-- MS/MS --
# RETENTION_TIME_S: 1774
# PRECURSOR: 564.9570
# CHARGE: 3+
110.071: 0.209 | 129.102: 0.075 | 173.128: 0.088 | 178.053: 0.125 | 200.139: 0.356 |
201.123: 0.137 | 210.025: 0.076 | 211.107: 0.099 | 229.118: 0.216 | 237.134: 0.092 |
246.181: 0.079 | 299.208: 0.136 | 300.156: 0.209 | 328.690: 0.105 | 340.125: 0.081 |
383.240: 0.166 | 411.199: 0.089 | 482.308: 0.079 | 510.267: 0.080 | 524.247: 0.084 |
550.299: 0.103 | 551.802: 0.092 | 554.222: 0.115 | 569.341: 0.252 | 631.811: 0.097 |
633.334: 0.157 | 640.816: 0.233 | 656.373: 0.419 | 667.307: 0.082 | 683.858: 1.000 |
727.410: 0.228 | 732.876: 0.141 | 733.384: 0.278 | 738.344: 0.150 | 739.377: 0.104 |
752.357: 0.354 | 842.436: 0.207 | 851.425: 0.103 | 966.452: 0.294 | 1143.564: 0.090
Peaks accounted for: 246.181 -> y2 +VK | 383.240 -> y3 +H | 482.308 -> y4 +V | 569.341 -> y5 +S | 656.373 -> y6 +S | 328.690 -> y6++ | 727.410 -> y7 +A | 842.436 -> y8 +D | 1143.564 -> y11 +SDV | 640.816 -> y12++ +H | 732.876 -> y14++ +AI | 229.118 -> b2 +[+27.9949]-TV | 300.156 -> b3 +A | 550.299 -> b5 +IH | 752.357 -> b7 +SD | 851.425 -> b8 +V | 966.452 -> b9 +D | 129.102 -> y1-H2O | 631.811 -> y12-H2O++ | 211.107 -> b2-H2O | 201.123 -> a2 | 237.134 -> int. VH | 340.125 -> int. HSD | 411.199 -> int. SSVH | 110.071 -> H immonium
Ranking:
1) [+27.9949]-TVAIHSDVDASSVHVK [0.85]
2) another sequence or form [0.15]
Molecular formula: C72H117N21O26; Error: +0.8 ppm; Backbone bonds with an ion: 12 of 15; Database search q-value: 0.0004; Source protein: Propionyl-CoA carboxylase alpha chain, mitochondrial (Pcca, Q91ZA3); Measured neutral mass: 1691.849 Da

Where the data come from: Source organism: Mus musculus. The protease here was trypsin. Tandem mass spectra were obtained on Orbitrap Eclipse by means of HCD fragmentation.